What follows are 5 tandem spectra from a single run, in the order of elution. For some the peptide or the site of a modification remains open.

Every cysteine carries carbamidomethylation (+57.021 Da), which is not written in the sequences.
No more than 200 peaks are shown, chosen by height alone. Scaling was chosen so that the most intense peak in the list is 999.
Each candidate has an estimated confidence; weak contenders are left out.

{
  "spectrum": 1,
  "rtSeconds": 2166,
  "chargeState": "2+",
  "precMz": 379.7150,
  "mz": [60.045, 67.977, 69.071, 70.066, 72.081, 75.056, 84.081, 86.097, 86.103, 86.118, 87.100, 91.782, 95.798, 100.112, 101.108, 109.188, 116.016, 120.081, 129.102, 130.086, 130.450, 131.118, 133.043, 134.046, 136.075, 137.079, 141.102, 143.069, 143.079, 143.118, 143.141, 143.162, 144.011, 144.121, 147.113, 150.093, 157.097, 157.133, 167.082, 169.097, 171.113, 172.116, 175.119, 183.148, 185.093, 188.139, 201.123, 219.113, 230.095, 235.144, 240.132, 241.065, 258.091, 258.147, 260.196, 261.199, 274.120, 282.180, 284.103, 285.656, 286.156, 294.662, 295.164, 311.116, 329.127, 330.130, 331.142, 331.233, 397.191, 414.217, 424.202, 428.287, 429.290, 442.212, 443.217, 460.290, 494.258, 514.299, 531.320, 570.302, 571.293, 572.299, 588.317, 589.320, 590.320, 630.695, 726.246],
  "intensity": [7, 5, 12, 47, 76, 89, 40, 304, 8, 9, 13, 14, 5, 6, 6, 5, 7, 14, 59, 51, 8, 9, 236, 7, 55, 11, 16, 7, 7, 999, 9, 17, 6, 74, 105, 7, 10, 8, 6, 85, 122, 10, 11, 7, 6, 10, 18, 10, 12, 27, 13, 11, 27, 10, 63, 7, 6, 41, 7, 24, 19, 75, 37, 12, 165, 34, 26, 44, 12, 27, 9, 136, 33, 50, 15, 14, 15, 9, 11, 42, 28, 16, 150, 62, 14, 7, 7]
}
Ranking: {"GICPAIK": "confident"}
Annotated peaks:
70.066,P immonium
84.081,K-NH3 immonium
86.097,L/I immonium
87.100,L/I immonium 13C
101.108,K immonium
129.102,y1-H2O
130.086,y1-NH3
133.043,C(cam) immonium
134.046,C(cam) immonium 13C
141.102,internal PA-CO
143.118,a2
147.113,y1
169.097,internal PA
171.113,b2
172.116,b2 13C
230.095,internal CP-CO
258.091,internal CP
260.196,y2
261.199,y2 13C
274.120,internal IC
282.180,internal PAI
294.662,y5++
295.164,y5++ 13C
329.127,internal CPA
330.130,internal CPA 13C
331.142,b3
331.233,y3
428.287,y4
429.290,y4 13C
442.212,internal ICPA
443.217,internal ICPA 13C
571.293,y5-NH3
572.299,y5-NH3 13C
588.317,y5
589.320,y5 13C
590.320,y5 13C2

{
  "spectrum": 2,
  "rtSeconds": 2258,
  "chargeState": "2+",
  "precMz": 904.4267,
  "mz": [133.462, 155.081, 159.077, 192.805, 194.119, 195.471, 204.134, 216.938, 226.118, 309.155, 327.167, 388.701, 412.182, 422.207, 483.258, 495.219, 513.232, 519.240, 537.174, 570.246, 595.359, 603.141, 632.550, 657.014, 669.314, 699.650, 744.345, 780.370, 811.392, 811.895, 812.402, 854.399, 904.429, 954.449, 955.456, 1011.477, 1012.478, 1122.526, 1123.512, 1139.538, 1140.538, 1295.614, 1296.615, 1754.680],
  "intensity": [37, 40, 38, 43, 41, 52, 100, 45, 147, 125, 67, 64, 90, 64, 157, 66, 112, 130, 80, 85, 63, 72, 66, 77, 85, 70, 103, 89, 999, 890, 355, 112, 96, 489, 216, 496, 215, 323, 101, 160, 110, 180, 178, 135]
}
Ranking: {"GEPGATGVQGPP[+15.9949]GPAGEEGK": "likely"}
Annotated peaks:
155.081,internal PG
159.077,a2
204.134,y2
226.118,internal PGA
327.167,internal PGAT
412.182,b5
483.258,internal PGATGV
495.219,b6-H2O
513.232,b6
519.240,y5
570.246,b7
669.314,b8
744.345,y8
811.392,y18++
811.895,y18++ 13C
812.402,y18++ 13C2
854.399,b10
904.429,precursor++
954.449,y10
955.456,y10 13C
1011.477,y11
1012.478,y11 13C
1122.526,y12-NH3
1139.538,y12
1140.538,y12 13C
1295.614,y14
1296.615,y14 13C

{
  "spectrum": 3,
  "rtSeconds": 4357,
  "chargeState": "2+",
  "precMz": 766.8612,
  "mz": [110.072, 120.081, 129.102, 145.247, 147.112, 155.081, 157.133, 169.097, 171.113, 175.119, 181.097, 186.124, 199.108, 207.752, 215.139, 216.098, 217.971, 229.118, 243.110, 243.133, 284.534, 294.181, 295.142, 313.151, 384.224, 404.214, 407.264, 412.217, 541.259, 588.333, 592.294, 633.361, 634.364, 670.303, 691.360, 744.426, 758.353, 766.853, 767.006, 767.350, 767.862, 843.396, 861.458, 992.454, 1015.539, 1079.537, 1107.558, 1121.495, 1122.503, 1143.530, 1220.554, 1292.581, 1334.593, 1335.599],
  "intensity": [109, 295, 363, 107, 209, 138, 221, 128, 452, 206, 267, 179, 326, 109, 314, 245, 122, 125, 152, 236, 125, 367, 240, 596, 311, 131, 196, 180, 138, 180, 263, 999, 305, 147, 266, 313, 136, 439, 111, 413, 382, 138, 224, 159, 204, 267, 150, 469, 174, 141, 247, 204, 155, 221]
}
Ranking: {"PTNVEEDDPELFK": "confident"}
Source protein: DnaJ homolog subfamily C member 8 (Dnajc8, Q6NZB0) | Species: Mus musculus
Annotated peaks:
120.081,F immonium
129.102,y1-H2O
147.112,y1
171.113,a2
181.097,b2-H2O
199.108,b2
215.139,internal EL-CO
216.098,internal TN
229.118,internal VE
243.133,internal EL
294.181,y2
295.142,b3-H2O
313.151,b3
384.224,a4
407.264,y3
412.217,b4
541.259,b5
633.361,y5
634.364,y5 13C
670.303,b6
766.853,precursor++
767.350,precursor++ 13C
992.454,y8
1121.495,y9
1122.503,y9 13C
1220.554,y10

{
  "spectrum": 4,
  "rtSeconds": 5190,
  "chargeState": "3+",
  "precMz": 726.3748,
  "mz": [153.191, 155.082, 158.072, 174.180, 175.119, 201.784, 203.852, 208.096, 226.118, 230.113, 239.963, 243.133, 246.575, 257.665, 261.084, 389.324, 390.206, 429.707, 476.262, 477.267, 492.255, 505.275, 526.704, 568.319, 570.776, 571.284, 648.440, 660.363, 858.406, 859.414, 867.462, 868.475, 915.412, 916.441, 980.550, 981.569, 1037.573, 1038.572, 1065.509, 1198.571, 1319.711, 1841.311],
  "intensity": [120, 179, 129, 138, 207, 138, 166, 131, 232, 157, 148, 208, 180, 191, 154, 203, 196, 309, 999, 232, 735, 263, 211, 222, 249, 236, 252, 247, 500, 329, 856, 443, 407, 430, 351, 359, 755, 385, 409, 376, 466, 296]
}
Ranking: {"RGLP[+15.9949]GALGEIGPQGPP[+15.9949]GDPGFR": "unlikely", "RGLP[+15.9949]GALGEIGPQGPPGDP[+15.9949]GFR": "unlikely"}
The doubt is over which residue is modified.
Annotated peaks (best match):
155.082,internal GP
175.119,y1
226.118,internal PQ
243.133,internal EI
429.707,y8++
476.262,y4
477.267,y4 13C
568.319,b6
570.776,y11++
660.363,b14++
858.406,y8
859.414,y8 13C
867.462,b9
980.550,b10
1037.573,b11
1038.572,b11 13C
1319.711,b14

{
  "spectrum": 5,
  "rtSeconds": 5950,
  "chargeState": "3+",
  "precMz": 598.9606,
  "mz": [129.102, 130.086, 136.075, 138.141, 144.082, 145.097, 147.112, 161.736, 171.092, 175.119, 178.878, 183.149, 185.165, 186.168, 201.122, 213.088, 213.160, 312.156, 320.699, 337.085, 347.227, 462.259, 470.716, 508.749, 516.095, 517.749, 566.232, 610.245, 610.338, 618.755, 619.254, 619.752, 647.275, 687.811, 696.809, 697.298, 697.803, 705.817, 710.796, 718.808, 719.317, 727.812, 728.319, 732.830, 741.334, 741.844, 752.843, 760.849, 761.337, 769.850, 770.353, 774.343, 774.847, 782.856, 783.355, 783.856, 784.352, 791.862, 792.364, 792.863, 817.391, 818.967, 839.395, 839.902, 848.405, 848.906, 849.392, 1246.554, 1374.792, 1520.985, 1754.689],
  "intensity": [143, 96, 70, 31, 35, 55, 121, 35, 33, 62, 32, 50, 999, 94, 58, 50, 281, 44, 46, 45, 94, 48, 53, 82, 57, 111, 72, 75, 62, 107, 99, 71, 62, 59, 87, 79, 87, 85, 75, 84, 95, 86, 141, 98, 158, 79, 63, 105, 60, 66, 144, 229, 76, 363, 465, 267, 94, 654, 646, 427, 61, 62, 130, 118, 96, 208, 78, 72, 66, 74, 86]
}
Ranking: {"VITAFNDGLNHLDSLK, carrying a calcium ion in place of two protons (+37.947 Da) at an undetermined site": "possible"}
Annotated peaks:
129.102,y1-H2O
130.086,y1-NH3
147.112,y1
185.165,a2
186.168,a2 13C
201.122,internal SL
213.160,b2
347.227,y3
508.749,y9-H2O++
517.749,y9++
696.809,y12-H2O++
697.298,y12-NH3++
697.803,y12-NH3++ 13C
705.817,y12++
732.830,y13-NH3++
741.334,y13++
782.856,y14-H2O++
783.355,y14-NH3++
783.856,y14-NH3++ 13C
784.352,y14-NH3++ 13C2
791.862,y14++
792.364,y14++ 13C
792.863,y14++ 13C2
839.395,y15-H2O++
839.902,y15-H2O++ 13C
848.405,y15++
1246.554,y11-NH3

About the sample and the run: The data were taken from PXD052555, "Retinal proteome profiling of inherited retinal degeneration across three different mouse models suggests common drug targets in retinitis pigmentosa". Organism(s): Mus musculus. Frozen retinas ground in liquid nitrogen, lysed in SDC buffer, reduced with TCEP, alkylated with chloroacetamide, digested with Lys-C and trypsin, desalted on C18; label-free DDA LC-MS/MS on Q Exactive, MaxQuant/MaxLFQ quantification. Sample conditions: material: retina; genotype: Pde6b rd10 homozygous; health: retinitis pigmentosa model; time: postnatal day 38; setting: dark rearing to postnatal day 28, then cyclic light rearing for 9 days; sex: male. Digestion: trypsin. Acquisition: HCD on Q Exactive.